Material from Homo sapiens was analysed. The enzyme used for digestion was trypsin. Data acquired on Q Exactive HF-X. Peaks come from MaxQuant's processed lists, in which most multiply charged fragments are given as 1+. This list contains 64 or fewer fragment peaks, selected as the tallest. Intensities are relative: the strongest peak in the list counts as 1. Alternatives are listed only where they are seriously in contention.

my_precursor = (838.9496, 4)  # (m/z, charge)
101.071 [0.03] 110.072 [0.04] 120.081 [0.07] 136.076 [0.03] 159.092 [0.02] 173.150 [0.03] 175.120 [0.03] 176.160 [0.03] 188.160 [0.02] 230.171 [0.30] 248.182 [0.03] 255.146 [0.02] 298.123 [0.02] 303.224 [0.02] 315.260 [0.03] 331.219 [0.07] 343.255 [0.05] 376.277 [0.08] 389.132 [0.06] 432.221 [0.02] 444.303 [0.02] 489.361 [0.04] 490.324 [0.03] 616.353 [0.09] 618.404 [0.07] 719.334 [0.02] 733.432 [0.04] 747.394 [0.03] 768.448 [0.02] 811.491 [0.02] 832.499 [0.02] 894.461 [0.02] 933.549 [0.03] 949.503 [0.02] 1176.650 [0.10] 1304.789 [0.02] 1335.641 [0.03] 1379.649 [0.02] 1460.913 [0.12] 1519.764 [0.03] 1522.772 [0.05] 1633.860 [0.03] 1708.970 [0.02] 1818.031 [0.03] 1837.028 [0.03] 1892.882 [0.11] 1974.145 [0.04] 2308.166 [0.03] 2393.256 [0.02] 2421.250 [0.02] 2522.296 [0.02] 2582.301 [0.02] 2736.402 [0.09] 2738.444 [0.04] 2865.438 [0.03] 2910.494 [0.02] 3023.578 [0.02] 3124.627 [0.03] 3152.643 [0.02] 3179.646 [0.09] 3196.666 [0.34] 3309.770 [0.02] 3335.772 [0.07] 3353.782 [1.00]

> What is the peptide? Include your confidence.
1. (+229.16)-TIGDMFQNQDRNQDGK(+229.16)ITVDELK(+229.16) (99%)

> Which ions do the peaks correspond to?
101.071 imm. Q, 120.081 imm. F, 230.171 tag ion, 303.224 a1, 331.219 b1, 376.277 y1, 444.303 b2, 489.361 y2, 616.353 b4, 618.404 y3, 733.432 y4, 747.394 b5, 832.499 y5, 894.461 b6, 933.549 y6, 1379.649 b10, 1460.913 y9, 1818.031 y12, 1892.882 b14, 1974.145 y13

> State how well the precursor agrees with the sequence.
The theoretical m/z is 838.9498, which gives an error of -0.3 ppm.

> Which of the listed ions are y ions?
y1, y2, y3, y4, y5, y6, y9, y12 and y13.

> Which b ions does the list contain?
b1, b2, b4, b5, b6, b10 and b14.

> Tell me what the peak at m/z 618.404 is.
That's y3 at m/z 618.404, in other words the last 3 residues (ELK), charge 1+.